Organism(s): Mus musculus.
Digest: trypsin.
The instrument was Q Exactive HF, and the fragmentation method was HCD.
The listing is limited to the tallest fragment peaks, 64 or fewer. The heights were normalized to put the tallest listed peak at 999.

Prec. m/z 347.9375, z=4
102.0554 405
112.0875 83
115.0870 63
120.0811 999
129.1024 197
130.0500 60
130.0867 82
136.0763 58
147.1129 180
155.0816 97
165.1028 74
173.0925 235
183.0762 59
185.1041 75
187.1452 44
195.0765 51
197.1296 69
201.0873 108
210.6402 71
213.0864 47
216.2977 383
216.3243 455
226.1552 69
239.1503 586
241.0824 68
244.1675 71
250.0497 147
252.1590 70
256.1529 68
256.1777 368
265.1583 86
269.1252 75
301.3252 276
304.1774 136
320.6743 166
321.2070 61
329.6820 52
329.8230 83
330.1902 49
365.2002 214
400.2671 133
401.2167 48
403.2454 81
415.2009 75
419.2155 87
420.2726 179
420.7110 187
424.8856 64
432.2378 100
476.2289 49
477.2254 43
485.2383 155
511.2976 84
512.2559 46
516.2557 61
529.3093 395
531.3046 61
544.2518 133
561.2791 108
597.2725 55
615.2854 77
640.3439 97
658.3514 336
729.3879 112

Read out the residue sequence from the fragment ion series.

The precursor sits at m/z 347.9375 with charge 4+, so the neutral mass is 1387.721 Da.

The y series goes from the C-terminus, and its starting value is water plus a proton (19.018):
y1 147.1129: +128.0951 = K
y2 244.1675: +97.0546 = P
y3 400.2671: +156.0996 = R
y4 529.3093: +129.0422 = E
y5 658.3514: +129.0421 = E
y6 729.3879: +71.0365 = A
From: last y ion; to: whole peptide (MH+); difference: 659.34 = an unread stretch

Reading the b ions from the N-terminus, with a proton (1.007) as the start:
b2 256.1777: +255.1704 = a gap, perhaps R + V
b3 403.2454: +147.0677 = F
b4 531.3046: +128.0592 = Q

b 531.3046 plus y 729.3879 differs from the neutral mass plus two protons by 129.04 = E

These singly charged ions give only part of the sequence: [gap 255.1704]FQEAEERPK.

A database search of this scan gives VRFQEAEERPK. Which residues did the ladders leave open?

255.1704: VR, 255.170 by calculation
Total: 1387.721 Da calculated, 1387.721 Da from the precursor.

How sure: 0.99
Identified fragments: E immonium at 102.06, R-NH3 immonium at 112.09, b2-NH3 2+ at 120.08, y1-H2O at 129.10, y1-NH3 at 130.09, y1 at 147.11, EA-CO internal at 173.09, EA-H2O internal at 183.08, EA internal at 201.09, y2-H2O at 226.16, b2-NH3 at 239.15, y2 at 244.17, y4-H2O 2+ at 256.15, b2 at 256.18, y4 2+ at 265.16, RF internal at 304.18, y5-H2O 2+ at 320.67, y5 2+ at 329.68, y6 2+ at 365.20, y3 at 400.27, b3 at 403.25, y7-H2O 2+ at 420.71, RFQ internal at 432.24, y8-NH3 2+ at 485.24, y4-H2O at 511.30, y4 at 529.31, b4 at 531.30, RFQE internal at 561.28, y5-H2O at 640.34, y5 at 658.35, y6 at 729.39